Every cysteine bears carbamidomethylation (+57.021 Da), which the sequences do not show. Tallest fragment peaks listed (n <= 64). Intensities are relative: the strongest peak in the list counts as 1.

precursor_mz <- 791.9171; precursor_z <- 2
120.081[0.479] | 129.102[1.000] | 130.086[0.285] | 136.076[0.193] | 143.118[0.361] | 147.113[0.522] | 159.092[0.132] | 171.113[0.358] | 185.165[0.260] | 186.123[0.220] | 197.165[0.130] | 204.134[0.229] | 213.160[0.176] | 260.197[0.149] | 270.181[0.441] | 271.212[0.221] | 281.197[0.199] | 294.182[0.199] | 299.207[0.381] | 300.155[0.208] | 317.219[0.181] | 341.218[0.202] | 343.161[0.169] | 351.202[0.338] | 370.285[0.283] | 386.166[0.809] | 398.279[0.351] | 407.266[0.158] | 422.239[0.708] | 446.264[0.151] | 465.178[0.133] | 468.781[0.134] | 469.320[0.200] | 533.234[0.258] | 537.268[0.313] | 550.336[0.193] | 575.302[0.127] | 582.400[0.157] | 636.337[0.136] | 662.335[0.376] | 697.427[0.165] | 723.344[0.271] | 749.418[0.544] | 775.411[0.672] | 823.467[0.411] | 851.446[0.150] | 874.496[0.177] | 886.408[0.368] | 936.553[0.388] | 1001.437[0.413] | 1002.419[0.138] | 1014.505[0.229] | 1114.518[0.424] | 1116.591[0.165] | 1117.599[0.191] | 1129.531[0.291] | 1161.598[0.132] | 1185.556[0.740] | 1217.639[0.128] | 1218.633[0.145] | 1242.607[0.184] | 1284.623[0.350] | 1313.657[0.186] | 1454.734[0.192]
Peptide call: KGIVALDYWDAGFK, 0.99
Chemical formula: C76H111N17O20 | Calculated mass: 1581.8191 Da | Error: +0.3 ppm | Explained intensity: 60% | Bond coverage: 13 of 13 | Measured neutral mass: 1581.820 Da | Order taken from the database: none
Fragment matches:
147.113 → y1
294.182 → y2
351.202 → y3
422.239 → y4
537.268 → y5
723.344 → y6
886.408 → y7
1001.437 → y8
1114.518 → y9
1185.556 → y10
1284.623 → y11
1454.734 → y13
186.123 → b2
299.207 → b3
398.279 → b4
469.320 → b5
582.400 → b6
697.427 → b7
1161.598 → b10
129.102 → y1-H2O
130.086 → y1-NH3
281.197 → b3-H2O
271.212 → a3
143.118 → internal GI-CO
171.113 → internal GI
185.165 → internal IV-CO
213.160 → internal IV
270.181 → internal GIV
300.155 → internal ALD
341.218 → internal GIVA
465.178 → internal DYW
120.081 → imm. F
136.076 → imm. Y
159.092 → imm. W

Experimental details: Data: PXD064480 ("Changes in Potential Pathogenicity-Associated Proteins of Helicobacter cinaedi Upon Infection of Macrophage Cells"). The specimen is from Helicobacter cinaedi CCUG 18818 = ATCC BAA-847. Experimental condition: strain: ATCC BAA-847. Digested with trypsin. Which instrument? Q Exactive HF.